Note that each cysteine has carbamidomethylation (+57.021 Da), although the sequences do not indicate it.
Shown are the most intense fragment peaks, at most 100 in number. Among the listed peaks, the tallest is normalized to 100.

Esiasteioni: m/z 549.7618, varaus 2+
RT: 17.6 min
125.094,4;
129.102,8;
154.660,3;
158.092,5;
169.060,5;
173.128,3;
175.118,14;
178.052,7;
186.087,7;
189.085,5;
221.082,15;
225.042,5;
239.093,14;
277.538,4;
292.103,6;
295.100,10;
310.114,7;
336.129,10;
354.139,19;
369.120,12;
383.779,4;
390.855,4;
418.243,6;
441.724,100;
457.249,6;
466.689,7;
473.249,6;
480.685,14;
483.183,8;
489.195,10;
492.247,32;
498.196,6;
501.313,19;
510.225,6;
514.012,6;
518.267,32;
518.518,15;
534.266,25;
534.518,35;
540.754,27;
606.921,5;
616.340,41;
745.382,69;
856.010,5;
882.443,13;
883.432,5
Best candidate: DTHEDGGIVR (prob. 0.99)
Modified residues: none
Formula: C44H71N15O18
Error: -1.0 ppm
Share of listed intensity explained: 54%
Cleavages seen: 6 of 9
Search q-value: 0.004
Observed mass: 1097.509 Da
Residues whose order the peaks leave open: G6-V9
Ion assignments:
* 441.724 = y8 2+
* 745.382 = y7
* 616.340 = y6
* 492.247 = y9 2+
* 540.754 = parent-H2O 2+
* 354.139 = b3
* 501.313 = y5
* 175.118 = y1
* 882.443 = y8
* 336.129 = b3-H2O
* 483.183 = b4
* 158.092 = y1-NH3
* 189.085 = a2

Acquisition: Proteolysis: trypsin. Tandem mass spectra were obtained on LTQ Orbitrap Elite by means of HCD fragmentation.